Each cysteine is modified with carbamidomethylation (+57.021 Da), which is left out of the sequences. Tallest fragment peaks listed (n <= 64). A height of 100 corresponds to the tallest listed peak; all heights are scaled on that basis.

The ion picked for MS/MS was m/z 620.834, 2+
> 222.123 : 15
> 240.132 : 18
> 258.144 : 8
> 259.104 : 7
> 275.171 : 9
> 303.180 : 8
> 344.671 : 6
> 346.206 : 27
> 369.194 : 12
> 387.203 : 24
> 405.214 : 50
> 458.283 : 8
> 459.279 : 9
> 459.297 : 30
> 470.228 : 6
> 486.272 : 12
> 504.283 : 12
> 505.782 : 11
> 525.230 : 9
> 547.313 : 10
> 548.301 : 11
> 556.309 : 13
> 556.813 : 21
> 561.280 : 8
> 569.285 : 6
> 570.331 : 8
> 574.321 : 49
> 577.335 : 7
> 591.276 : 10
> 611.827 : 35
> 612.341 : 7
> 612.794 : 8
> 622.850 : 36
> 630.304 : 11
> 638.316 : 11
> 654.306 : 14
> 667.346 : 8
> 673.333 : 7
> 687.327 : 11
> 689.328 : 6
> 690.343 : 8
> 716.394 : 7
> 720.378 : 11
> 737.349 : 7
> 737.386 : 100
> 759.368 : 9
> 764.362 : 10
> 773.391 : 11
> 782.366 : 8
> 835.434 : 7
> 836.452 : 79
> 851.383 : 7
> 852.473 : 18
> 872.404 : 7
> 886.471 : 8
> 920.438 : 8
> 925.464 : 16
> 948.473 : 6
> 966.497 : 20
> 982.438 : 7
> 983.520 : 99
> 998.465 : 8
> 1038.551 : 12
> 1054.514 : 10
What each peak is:
* 240.132 = b2-H2O
* 258.144 = b2
* 275.171 = y2
* 346.206 = y3
* 369.194 = y6(2+)
* 387.203 = b3-H2O
* 405.214 = b3
* 459.297 = y4
* 486.272 = b4-H2O
* 504.283 = b4
* 547.313 = y9-H2O(2+)
* 556.309 = y9(2+)
* 574.321 = y5
* 611.827 = p-H2O(2+)
* 667.346 = b5
* 737.386 = y6
* 764.362 = b6-H2O
* 782.366 = b6
* 836.452 = y7
* 948.473 = b8-H2O
* 966.497 = b8
* 983.520 = y8
Best candidate: EKFVYDIAQK
Match confidence: 99%
Modifications: none
Molecular formula: C58H89N13O17
Calculated mass: 1239.6499 Da
Bond coverage: 8 of 9
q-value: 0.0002
Precursor neutral mass: 1239.653 Da
Residues the ladder does not order: Q9-K10

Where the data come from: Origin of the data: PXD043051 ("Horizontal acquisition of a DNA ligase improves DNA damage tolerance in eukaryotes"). The sample was taken from Adineta vaga. Proteolytic enzyme: trypsin. The instrument in this experiment was timsTOF Pro.